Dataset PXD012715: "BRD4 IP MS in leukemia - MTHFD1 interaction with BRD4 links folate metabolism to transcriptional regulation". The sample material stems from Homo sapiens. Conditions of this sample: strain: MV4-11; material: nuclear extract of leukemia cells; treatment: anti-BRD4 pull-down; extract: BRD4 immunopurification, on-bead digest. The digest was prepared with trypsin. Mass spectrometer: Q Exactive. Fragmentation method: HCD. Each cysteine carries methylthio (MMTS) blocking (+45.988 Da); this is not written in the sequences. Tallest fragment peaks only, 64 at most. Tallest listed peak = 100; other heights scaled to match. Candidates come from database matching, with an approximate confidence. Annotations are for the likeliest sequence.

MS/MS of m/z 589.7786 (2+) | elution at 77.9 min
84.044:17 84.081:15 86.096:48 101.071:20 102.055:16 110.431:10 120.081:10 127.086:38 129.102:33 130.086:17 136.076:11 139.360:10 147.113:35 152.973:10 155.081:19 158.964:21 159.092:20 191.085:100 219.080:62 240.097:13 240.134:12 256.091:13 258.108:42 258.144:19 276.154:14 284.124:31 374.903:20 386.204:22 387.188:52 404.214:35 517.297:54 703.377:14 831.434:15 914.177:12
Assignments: y1 = 147.11, y2 = 276.15, y3 = 404.21, y4 = 517.30, y5 = 703.38, y6 = 831.43, b2 = 219.08, y1-H2O = 129.10, y1-NH3 = 130.09, y2-H2O = 258.14, y3-H2O = 386.20, y3-NH3 = 387.19, b2-CH4SO = 155.08, b3-CH4SO = 284.12, a2 = 191.09, int. EQ-H2O = 240.10, int. EQ = 258.11, imm E-H2O = 84.04, imm K-NH3 = 84.08, imm L/I = 86.10, imm Q = 101.07, imm E = 102.06, imm W = 159.09
Match: M[+15.9949]AEQWLQEK (99%)
Formula: C51H79N13O17S | Monoisotopic mass: 1177.5438 Da | Precursor mass error: -0.9 ppm | Matched intensity: 81% | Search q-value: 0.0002 | From protein: Transcription elongation factor SPT6 (SUPT6H, Q7KZ85) | Species: Homo sapiens